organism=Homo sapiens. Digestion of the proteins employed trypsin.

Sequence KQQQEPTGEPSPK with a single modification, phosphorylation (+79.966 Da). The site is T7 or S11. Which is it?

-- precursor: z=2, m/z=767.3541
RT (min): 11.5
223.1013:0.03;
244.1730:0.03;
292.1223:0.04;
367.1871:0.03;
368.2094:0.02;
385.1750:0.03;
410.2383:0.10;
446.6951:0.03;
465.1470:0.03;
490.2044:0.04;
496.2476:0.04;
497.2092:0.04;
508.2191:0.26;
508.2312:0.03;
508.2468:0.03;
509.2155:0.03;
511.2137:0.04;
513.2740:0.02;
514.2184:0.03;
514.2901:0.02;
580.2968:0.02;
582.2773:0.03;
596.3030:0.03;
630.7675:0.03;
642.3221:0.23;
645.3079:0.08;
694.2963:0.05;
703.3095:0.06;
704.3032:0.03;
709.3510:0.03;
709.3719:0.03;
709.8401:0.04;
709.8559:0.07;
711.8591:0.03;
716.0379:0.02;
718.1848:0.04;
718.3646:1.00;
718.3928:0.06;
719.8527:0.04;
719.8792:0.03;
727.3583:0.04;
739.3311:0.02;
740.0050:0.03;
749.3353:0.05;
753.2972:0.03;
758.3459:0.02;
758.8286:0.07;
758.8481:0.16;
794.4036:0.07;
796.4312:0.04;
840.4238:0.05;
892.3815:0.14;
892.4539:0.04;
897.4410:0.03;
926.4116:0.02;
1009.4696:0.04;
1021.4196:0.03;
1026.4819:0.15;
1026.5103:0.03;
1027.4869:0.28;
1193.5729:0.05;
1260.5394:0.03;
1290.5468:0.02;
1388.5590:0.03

With the modification on S11 there is a fit to y4 at 508.2191, b7 at 840.4238 and b9 at 1026.4819; with it on T7 there is not. Result: site S11, KQQQEPTGEPS[Phospho]PK.

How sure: firm
Fragment assignments: 508.2191: y4, 892.3815: y8, 446.6951: y8²⁺, 1021.4196: y9, 511.2137: y9²⁺, 703.3095: y12²⁺, 513.2740: b4, 642.3221: b5, 840.4238: b7, 897.4410: b8, 1026.4819: b9, 1290.5468: b11, 694.2963: b12²⁺, 410.2383: y4-H3PO4, 490.2044: y4-H2O, 596.3030: y6-H3PO4, 794.4036: y8-H3PO4, 1260.5394: y11-NH3, 630.7675: y11-NH3²⁺, 1388.5590: y12-NH3, 496.2476: b4-NH3, 1009.4696: b9-NH3, 645.3079: b12-H3PO4²⁺, 718.3646: precursor-H3PO4²⁺, 758.3459: precursor-H2O²⁺, 758.8286: precursor-NH3²⁺, 385.1750: int EPTG